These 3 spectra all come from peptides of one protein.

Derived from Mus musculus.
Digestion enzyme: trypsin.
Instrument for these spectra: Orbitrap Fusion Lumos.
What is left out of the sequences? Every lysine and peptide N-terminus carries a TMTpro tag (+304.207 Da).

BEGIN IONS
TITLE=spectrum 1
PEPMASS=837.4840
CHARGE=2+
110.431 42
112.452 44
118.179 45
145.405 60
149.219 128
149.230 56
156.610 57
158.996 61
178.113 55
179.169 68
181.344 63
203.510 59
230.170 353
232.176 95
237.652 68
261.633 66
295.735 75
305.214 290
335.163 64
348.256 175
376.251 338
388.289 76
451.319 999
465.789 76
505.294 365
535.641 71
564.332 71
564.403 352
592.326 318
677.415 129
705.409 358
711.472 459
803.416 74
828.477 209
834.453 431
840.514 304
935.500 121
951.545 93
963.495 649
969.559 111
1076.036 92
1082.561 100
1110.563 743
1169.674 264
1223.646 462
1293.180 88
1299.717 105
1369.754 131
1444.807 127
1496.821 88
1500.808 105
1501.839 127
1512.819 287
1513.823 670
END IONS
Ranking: {"AESLEEFIK": "99%"}
Annotation:
ion	m/z
intact tag	305.214
a(1)	348.256
b(1)	376.251
y(1)	451.319
b(2)	505.294
a(3)	564.332
y(2)	564.403
b(3)	592.326
a(4)	677.415
b(4)	705.409
y(3)	711.472
precursor-H2O²⁺	828.477
b(5)	834.453
y(4)	840.514
a(6)	935.500
y(5)-H2O	951.545
b(6)	963.495
y(5)	969.559
a(7)	1082.561
b(7)	1110.563
y(7)	1169.674
b(8)	1223.646

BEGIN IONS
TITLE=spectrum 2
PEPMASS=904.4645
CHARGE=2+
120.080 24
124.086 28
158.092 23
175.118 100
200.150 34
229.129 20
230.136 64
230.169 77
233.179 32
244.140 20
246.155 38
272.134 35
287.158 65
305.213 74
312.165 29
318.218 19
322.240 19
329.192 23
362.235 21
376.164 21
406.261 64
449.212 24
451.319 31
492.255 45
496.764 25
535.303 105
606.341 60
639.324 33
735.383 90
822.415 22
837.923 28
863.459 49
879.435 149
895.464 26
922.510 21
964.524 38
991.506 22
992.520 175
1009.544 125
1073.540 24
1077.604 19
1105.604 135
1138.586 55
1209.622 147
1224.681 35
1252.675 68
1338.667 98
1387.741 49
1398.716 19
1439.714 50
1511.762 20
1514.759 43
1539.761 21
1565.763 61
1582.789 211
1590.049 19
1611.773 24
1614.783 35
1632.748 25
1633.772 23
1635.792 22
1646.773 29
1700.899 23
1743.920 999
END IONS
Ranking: {"TEAESGLLFYM(+15.99)AR": "99%"}
Annotation:
ion	m/z
F immonium	120.080
y(1)-NH3	158.092
y(1)	175.118
y(2)-NH3	229.129
y(2)	246.155
intact tag	305.213
y(3)-CH4SO	329.192
y(3)-NH3	376.164
b(1)	406.261
y(4)-CH4SO	492.255
b(2)	535.303
b(3)	606.341
y(5)-CH4SO	639.324
b(4)	735.383
b(5)	822.415
b(6)	879.435
precursor-H2O²⁺	895.464
y(8)-CH4SO	922.510
a(7)	964.524
b(7)	992.520
y(9)-CH4SO	1009.544
y(9)	1073.540
a(8)	1077.604
b(8)	1105.604
y(10)-CH4SO	1138.586
y(11)-CH4SO	1209.622
a(9)	1224.681
b(9)	1252.675
y(12)-CH4SO	1338.667

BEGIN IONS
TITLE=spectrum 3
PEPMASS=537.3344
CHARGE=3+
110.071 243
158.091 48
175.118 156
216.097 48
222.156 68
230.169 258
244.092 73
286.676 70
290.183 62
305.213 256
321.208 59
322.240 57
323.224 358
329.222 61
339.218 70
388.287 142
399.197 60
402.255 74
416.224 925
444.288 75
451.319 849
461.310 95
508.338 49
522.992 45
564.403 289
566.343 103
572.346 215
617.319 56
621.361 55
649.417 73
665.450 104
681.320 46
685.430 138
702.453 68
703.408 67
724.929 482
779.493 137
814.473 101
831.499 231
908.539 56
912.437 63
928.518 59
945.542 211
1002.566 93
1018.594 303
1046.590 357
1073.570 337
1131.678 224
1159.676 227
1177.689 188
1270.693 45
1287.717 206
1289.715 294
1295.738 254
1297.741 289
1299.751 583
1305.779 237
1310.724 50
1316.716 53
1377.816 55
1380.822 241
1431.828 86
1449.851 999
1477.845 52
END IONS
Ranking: {"RQIENTLK": "99%"}
Annotation:
ion	m/z
b(2)-NH3²⁺	286.676
intact tag	305.213
y(1)	451.319
b(1)	461.310
y(2)	564.403
y(7)-H2O²⁺	566.343
b(2)-NH3	572.346
y(3)	665.450
b(3)-NH3	685.430
b(3)	702.453
y(4)	779.493
b(4)-NH3	814.473
b(4)	831.499
y(5)	908.539
b(5)-NH3	928.518
b(5)	945.542
a(6)	1018.594
b(6)	1046.590
a(7)	1131.678
b(7)	1159.676

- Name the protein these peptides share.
  Laminin subunit alpha-2 (Lama2, Q60675).